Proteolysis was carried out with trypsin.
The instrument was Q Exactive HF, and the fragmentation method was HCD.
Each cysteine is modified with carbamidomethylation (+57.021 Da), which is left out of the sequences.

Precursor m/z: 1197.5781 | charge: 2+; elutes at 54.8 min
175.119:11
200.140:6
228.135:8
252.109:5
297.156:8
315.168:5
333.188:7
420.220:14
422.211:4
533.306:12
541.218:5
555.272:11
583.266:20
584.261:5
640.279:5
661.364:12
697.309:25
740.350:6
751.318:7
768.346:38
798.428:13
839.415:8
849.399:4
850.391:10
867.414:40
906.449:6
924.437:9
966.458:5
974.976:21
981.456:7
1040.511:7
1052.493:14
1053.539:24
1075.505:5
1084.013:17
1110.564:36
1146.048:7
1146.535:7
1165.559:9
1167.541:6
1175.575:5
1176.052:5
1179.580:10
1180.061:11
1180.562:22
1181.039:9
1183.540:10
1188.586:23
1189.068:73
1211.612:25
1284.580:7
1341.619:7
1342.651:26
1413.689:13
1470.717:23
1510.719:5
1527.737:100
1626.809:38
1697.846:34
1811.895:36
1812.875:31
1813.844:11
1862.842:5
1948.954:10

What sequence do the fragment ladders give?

From precursor m/z 1197.5781 and charge 2+, the neutral mass comes to 2393.142 Da.

Stepping through the y ions from the C-terminus, beginning from water plus a proton (19.018):
y1 175.119: +156.101 = R
y3 333.188: +158.069 = tentatively A + S, or G + T, order unknown
y4 420.220: +87.032 = S
y5 533.306: +113.086 = L/I
y6 661.364: +128.058 = Q
y7 798.428: +137.064 = H
y ion 1053.539: +255.111 = a gap, not read here
y ion 1110.564: +57.025 = G
y ion 1211.612: +101.048 = T
y ion 1342.651: +131.039 = M
y ion 1413.689: +71.038 = A
y ion 1470.717: +57.028 = G
y ion 1527.737: +57.020 = G
y ion 1626.809: +99.072 = V
y ion 1697.846: +71.037 = A
y ion 1811.895: +114.049 = N
y ion 1948.954: +137.059 = H
What remains between the final y ion and the whole peptide (MH+)? 445.19 = a gap, not read here

Stepping through the b ions from the N-terminus, beginning from a proton (1.007):
b2 228.135: +227.128 = tentatively A + R, or L/I + N, or Q + V, order unknown
b3 315.168: +87.033 = S
b5 583.266: +268.098 = tentatively H + M, order unknown
b6 697.309: +114.043 = N
b7 768.346: +71.037 = A
b8 867.414: +99.068 = V
b9 924.437: +57.023 = G
b10 981.456: +57.019 = G
b11 1052.493: +71.037 = A
b12 1183.540: +131.047 = M
b13 1284.580: +101.040 = T
b14 1341.619: +57.039 = G

The complement of y 1948.954 lies 131.03 from b 315.168: M

Sequence with mass gaps: <227.128>SMHNAVGGAMTG<255.111>HQLS<158.069>R. Read L as L or I.

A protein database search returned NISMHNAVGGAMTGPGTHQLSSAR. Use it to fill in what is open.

NI weighs 227.127, for the gap of 227.128.
PGT weighs 255.122, for the gap of 255.111.
SA weighs 158.069, for the gap of 158.069.
The whole peptide comes to 2393.133 Da, against 2393.142 measured.

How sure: very strong, 99%
Matched peaks: y1 = 175.119 | a2 = 200.140 | b2 = 228.135 | internal HN = 252.109 | b3-H2O = 297.156 | b3 = 315.168 | y3 = 333.188 | y4 = 420.220 | y5 = 533.306 | a5 = 555.272 | b5 = 583.266 | y6 = 661.364 | b6 = 697.309 | a7 = 740.350 | b7-NH3 = 751.318 | b7 = 768.346 | y7 = 798.428 | b8-H2O = 849.399 | b8-NH3 = 850.391 | b8 = 867.414 | y19++ = 906.449 | b9 = 924.437 | y20-NH3++ = 966.458 | y20++ = 974.976 | b10 = 981.456 | y21++ = 1040.511 | b11 = 1052.493 | y10 = 1053.539 | y22-NH3++ = 1075.505 | y22++ = 1084.013 | y11 = 1110.564 | b12 = 1183.540 | precursor-H2O++ = 1188.586 | precursor-NH3++ = 1189.068 | y12 = 1211.612 | b13 = 1284.580 | b14 = 1341.619 | y13 = 1342.651 | y14 = 1413.689 | y15 = 1470.717 | y16-NH3 = 1510.719 | y16 = 1527.737 | y17 = 1626.809 | y18 = 1697.846 | y19 = 1811.895 | y20 = 1948.954